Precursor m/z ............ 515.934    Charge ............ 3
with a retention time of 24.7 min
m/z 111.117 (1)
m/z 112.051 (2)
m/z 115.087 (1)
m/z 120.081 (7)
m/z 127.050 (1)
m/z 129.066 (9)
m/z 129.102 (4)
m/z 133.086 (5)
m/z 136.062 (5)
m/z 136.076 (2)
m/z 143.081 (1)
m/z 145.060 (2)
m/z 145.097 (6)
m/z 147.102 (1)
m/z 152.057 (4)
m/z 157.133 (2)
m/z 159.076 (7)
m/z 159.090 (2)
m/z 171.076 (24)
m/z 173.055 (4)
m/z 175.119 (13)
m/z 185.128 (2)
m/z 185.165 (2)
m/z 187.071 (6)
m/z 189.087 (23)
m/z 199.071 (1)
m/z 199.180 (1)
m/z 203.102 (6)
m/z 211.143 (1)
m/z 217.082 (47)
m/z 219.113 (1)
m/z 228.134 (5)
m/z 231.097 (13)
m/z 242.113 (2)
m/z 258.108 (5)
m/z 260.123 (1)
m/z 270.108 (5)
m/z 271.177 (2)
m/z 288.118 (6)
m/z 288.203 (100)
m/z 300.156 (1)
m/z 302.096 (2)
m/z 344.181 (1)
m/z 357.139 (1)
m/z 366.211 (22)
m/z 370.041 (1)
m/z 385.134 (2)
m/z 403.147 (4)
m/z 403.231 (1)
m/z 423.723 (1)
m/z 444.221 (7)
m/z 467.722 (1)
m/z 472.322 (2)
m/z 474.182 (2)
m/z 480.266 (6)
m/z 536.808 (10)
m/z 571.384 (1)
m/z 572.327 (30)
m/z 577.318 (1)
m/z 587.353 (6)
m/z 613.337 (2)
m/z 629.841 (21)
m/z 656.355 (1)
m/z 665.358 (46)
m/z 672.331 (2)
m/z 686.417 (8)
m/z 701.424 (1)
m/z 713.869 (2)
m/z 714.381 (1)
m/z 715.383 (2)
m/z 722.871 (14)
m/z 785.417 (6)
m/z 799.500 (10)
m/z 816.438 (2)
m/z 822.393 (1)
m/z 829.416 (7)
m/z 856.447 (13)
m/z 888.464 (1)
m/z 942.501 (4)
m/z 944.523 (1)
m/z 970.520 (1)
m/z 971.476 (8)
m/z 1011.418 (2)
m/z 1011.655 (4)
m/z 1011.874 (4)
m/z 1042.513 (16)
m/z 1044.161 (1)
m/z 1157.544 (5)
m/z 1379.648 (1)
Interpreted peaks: 157.133 int(AL-CO) | 159.076 int(DA-CO) | 175.119 y1 | 185.128 int(AL) | 187.071 int(DA) | 189.087 a2 | 199.071 b2-H2O | 217.082 b2 | 258.108 int(ADA) | 260.123 a3 | 270.108 b3-H2O | 271.177 y2-NH3 | 288.118 b3 | 288.203 y2 | 300.156 int(DAL) | 302.096 int(DAD) | 366.211 y6++ | 385.134 b4-H2O | 403.147 b4 | 403.231 y3 | 423.723 y7++ | 444.221 int(DTAR) | 474.182 b5 | 480.266 y8++ | 536.808 y9++ | 572.327 y10++ | 613.337 y5-NH3 | 629.841 y11++ | 656.355 y12-H2O++ | 665.358 y12++ | 713.869 y13-H2O++ | 714.381 y6-NH3 | 722.871 y13++ | 829.416 y7-NH3 | 942.501 y8-NH3
Top hit: TDADALLDTARDLR
Certainty: almost certain, 99%
Alternative assignments: none
PTMs: none
Bond coverage: 11 of 13
Protein: 5-methyltetrahydropteroyltriglutamate--homocysteine methyltransferase (metE, Q9AAW1)
Protein positions: 31-44
Protein's organism: Caulobacter vibrioides
Observed mass: 1544.780 Da
Probably mixed in: TEIVDIIAR, 2+, precursor 515.30. Ions: 231.097 b2 | 344.181 b3 | 472.322 y4 | 587.353 y5 | 686.417 y6 | 799.500 y7

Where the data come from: Sample from Caulobacter vibrioides NA1000. Recorded for this sample: strain: NA1000; material: cells; genotype: wild type; time: exponential phase; medium: PYE; extract: SCX fraction, IMAC phosphopeptide enrichment. Enzyme: trypsin. How were the spectra acquired? On Q Exactive, using HCD.